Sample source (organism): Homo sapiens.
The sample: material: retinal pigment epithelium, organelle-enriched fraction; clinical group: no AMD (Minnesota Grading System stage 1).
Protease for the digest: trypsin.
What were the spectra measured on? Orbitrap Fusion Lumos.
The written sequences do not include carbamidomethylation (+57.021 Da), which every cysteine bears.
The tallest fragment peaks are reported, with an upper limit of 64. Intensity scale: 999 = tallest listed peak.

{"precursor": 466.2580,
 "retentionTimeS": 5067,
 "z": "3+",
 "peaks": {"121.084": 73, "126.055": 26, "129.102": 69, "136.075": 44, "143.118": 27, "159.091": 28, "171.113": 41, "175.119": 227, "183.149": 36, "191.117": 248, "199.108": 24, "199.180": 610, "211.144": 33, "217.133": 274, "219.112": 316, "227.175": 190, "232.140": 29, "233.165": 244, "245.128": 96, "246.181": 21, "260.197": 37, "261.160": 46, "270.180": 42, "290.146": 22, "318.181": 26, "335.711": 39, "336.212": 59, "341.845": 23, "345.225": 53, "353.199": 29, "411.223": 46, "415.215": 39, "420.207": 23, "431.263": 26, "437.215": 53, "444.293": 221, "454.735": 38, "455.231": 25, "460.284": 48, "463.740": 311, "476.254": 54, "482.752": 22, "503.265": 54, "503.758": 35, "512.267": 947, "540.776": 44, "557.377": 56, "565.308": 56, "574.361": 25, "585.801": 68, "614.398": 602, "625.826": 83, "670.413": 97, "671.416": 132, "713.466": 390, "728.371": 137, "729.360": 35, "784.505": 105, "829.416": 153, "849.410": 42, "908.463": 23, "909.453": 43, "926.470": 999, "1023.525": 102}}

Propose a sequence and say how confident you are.
LLFPPTYKFDR
Confidence: very strong
Not ruled out: none

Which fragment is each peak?
136.075 (Imm-Y) | 171.113 (int. PT-28) | 175.119 (y1) | 199.108 (int. PT) | 199.180 (a2) | 217.133 (int. FP-28) | 219.112 (y3^2+) | 227.175 (b2) | 233.165 (int. LF-28) | 245.128 (int. FP) | 261.160 (int. LF) | 290.146 (y2) | 341.845 (y8^3+) | 415.215 (y6^2+) | 437.215 (y3) | 454.735 (y7-18^2+) | 455.231 (y7-17^2+) | 463.740 (y7^2+) | 503.265 (y8-18^2+) | 503.758 (y8-17^2+) | 512.267 (y8^2+) | 565.308 (y4) | 585.801 (y9^2+) | 728.371 (y5) | 829.416 (y6) | 908.463 (y7-18) | 909.453 (y7-17) | 926.470 (y7) | 1023.525 (y8)